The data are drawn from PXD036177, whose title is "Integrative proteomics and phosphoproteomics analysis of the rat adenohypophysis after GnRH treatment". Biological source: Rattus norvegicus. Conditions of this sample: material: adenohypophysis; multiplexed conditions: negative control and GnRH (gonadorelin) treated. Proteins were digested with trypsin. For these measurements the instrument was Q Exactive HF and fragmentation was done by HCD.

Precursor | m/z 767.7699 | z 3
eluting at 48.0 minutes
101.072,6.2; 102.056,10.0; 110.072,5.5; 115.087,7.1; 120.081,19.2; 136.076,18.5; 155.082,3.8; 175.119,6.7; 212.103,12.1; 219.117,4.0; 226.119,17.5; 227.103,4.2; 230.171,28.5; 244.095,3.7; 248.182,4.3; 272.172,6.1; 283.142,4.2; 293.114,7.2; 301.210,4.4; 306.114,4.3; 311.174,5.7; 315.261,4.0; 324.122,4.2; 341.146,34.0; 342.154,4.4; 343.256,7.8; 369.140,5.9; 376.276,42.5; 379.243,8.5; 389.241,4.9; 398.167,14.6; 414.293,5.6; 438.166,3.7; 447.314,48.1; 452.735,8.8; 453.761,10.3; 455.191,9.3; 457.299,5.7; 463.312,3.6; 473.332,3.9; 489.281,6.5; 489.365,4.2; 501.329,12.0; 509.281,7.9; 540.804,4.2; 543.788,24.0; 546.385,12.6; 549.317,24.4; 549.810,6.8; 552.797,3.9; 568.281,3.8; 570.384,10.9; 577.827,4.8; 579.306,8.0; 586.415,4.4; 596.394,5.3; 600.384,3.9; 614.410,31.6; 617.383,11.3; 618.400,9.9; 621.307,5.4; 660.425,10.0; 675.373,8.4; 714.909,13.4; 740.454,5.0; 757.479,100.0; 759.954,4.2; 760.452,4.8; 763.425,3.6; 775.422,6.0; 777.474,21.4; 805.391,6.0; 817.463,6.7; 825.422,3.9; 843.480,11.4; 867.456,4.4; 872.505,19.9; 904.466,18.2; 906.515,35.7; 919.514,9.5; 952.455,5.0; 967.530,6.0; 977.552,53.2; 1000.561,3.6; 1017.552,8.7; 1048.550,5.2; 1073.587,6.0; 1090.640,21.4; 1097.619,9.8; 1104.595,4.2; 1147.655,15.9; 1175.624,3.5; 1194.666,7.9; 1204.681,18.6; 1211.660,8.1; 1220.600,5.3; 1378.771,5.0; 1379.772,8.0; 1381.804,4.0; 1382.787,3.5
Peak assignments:
376.276 y1
447.314 y2
546.385 y3
660.425 y4
757.479 y5
379.243 y5++
872.505 y6
1000.561 y7
1097.619 y8
549.317 y8++
577.827 y9++
1211.660 y10
301.210 b1
414.293 b2
501.329 b3
614.410 b4
777.474 b5
906.515 b6
977.552 b7
1090.640 b8
1147.655 b9
1204.681 b10
740.454 y5-NH3
540.804 y8-NH3++
596.394 b4-H2O
473.332 a3
586.415 a4
155.082 int(GP)
212.103 int(PN)
226.119 int(PQ)
244.095 int(QD)
283.142 int(GPQ)
293.114 int(YE)
311.174 int(PNV)
341.146 int(PQD)
398.167 int(GPQD)
455.191 int(QDPN)
101.072 imm(Q)
102.056 imm(E)
136.076 imm(Y)
230.171 intact tag
Peptide call: (tmt)-ALSIYEALGGPQDPNVAK(tmt)
P(correct): 0.99
Modified residues: a TMT 6/10/11-plex tag on the N-terminus and a TMT 6/10/11-plex tag on K18
Calculated monoisotopic mass: 2300.2782 Da
Precursor mass error: +4.2 ppm
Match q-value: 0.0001
Protein match: Kinesin light chain 3 (Klc3, Q68G30)
Order taken from the database: none